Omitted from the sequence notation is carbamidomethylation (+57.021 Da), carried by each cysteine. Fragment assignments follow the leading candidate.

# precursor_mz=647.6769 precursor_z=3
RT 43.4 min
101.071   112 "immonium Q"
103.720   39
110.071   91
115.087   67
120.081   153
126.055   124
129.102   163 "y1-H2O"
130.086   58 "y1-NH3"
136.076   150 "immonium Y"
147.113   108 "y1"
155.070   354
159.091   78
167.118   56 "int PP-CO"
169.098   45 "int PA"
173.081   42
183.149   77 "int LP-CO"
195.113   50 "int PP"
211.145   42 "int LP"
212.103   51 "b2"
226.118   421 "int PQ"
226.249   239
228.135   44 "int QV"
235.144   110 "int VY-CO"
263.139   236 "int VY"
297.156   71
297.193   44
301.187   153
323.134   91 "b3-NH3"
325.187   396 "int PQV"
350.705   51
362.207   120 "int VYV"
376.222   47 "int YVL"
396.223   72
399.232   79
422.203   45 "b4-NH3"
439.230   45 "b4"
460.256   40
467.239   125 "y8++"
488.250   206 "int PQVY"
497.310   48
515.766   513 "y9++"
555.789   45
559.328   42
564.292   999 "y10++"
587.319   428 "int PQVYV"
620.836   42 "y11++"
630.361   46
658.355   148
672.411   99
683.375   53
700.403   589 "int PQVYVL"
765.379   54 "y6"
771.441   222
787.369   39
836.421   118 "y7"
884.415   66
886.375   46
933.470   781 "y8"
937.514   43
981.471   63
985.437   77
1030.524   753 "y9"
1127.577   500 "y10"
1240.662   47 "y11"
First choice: (+43.01)-APQVYVLPPPAEEMTKK (0.55)

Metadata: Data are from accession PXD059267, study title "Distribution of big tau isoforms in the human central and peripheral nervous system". This sample is of Homo sapiens origin. The study maps the distribution of big tau, a longer tau isoform containing exon 4a-long of MAPT, across human central and peripheral nervous tissues by mass spectrometry. These runs analyse tryptic digests of human spinal cord, sciatic nerve and brain tissue to confirm the big tau sequence. Enzymatic digestion was performed using trypsin. Spectra were recorded on Orbitrap Exploris 480 using HCD fragmentation.